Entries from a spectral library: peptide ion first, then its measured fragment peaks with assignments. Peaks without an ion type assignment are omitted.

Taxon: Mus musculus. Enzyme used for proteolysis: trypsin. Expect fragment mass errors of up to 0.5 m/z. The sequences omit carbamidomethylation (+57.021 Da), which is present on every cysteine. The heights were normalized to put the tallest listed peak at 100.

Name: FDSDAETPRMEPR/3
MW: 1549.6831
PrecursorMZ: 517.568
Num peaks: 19
175.09 19 y1
201.07 4 y3^2+
235.09 27 a2
255.11 6 y2-17
263.13 17 b2
272.19 100 y2
393.20 4 y6^2+
443.74 7 y7^2+
514.23 4 y4-18
543.73 21 y9^2+
601.76 5 y10^2+
644.76 33 y11^2+
693.30 6 y12-18^2+
702.75 20 y12^2+
768.37 11 y6-17
769.34 6 y6-17 iso1
869.43 6 y7-17
1132.43 11 b10-18
1133.39 8 b10-18 iso1
Conf.: 99%

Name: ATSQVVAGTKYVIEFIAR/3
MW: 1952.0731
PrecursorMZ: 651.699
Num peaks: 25
145.08 53 a2
155.14 22 b2-18
173.08 44 b2
175.16 26 y1
242.15 17 b3-18
388.18 16 b4
506.32 49 y4
507.26 18 y4 iso1
620.43 20 y10^2+
635.43 59 y5
636.35 26 y5 iso1
684.36 33 y12^2+
734.41 59 y13^2+
748.49 83 y6
749.43 42 y6 iso1
783.89 37 y14^2+
847.62 75 y7 or y15^2+
891.00 20 y16^2+
1010.57 100 y8
1011.59 65 y8 iso1
1138.74 22 y9
1139.67 16 y9 iso1
1296.79 29 y11
1297.80 26 y11 iso1
1367.84 30 y12
Conf.: 99%

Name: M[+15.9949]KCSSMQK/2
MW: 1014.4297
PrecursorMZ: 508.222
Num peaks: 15
104.00 10 immonium M
129.13 100 y1-18
147.11 37 y1
257.10 13 y2-18
258.11 28 b2-18 or y2-17
275.21 13 y2
276.13 12 b2
406.23 10 y3
476.18 7 y4-17
493.32 11 y4
580.29 16 y5
592.26 7 b5-18
723.35 10 b6-18 or y6-17
740.33 59 y6
868.38 11 y7
Conf.: 99%

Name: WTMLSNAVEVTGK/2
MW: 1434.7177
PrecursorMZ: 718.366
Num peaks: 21
129.07 39 y1-18
130.03 76 y1-17
147.05 25 y1
187.15 22 y2-17
204.20 39 y2
260.15 42 a2
270.10 93 b2-18
288.19 57 b2
305.26 73 y3
401.15 58 b3-18
404.27 41 y4
533.28 50 y5
632.36 37 y6
703.37 32 y7
817.40 27 y8
904.47 100 y9
905.48 39 y9 iso1
1017.55 55 y10
1018.52 31 y10 iso1
1148.65 57 y11
1149.62 41 y11 iso1
Conf.: 99%